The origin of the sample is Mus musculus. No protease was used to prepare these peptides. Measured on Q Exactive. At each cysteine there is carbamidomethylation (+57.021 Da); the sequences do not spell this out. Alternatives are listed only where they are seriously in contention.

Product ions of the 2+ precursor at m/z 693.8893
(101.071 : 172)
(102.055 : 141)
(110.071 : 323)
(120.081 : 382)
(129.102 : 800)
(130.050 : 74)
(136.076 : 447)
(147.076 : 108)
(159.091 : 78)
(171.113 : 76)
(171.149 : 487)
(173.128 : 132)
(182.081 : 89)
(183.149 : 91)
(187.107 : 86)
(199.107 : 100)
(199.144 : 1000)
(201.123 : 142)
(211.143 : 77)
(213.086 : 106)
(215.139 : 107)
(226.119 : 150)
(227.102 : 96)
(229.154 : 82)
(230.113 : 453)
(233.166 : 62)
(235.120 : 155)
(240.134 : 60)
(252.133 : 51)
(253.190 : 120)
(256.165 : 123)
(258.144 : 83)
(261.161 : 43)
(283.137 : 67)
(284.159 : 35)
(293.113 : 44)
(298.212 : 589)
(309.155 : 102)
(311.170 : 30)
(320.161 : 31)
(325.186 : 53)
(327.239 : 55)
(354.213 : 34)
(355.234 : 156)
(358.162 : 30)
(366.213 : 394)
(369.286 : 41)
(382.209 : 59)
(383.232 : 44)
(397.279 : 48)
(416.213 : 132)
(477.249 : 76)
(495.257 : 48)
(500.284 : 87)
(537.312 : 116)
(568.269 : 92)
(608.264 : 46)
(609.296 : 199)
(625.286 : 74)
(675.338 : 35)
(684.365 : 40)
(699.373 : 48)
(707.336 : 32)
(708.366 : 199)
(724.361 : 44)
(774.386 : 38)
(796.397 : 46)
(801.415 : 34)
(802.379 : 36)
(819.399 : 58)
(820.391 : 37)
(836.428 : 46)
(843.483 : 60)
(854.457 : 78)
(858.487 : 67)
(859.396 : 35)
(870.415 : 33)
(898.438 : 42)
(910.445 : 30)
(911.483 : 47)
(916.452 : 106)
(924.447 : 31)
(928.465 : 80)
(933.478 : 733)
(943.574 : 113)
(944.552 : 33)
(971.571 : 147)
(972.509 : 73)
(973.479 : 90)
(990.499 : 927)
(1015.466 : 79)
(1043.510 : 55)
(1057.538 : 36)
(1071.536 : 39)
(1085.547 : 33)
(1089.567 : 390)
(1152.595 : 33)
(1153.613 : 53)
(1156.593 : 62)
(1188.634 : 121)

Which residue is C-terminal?
Leucine or isoleucine, i.e. L/I.

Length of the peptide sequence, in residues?
13 amino acid residues.

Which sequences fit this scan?
VVVVGPQVNEPHI
Assignment confidence: confident, 99%

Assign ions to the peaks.
m/z 101.071: immonium Q
m/z 102.055: immonium E
m/z 110.071: immonium H
m/z 171.149: a2
m/z 199.107: int(EP-CO)
m/z 199.144: b2
m/z 226.119: int(PQ)
m/z 227.102: int(EP)
m/z 235.120: int(PH)
m/z 256.165: int(VVG)
m/z 283.137: int(GPQ)
m/z 298.212: b3
m/z 325.186: int(PQV)
m/z 355.234: int(VVVG)
m/z 366.213: y3
m/z 369.286: a4
m/z 382.209: int(VGPQ)
m/z 397.279: b4
m/z 477.249: y4-H2O
m/z 495.257: y4
m/z 568.269: int(PQVNE)
m/z 609.296: y5
m/z 708.366: y6
m/z 819.399: y7-NH3
m/z 836.428: y7
m/z 916.452: y8-NH3
m/z 933.478: y8
m/z 973.479: y9-NH3
m/z 990.499: y9
m/z 1089.567: y10
m/z 1188.634: y11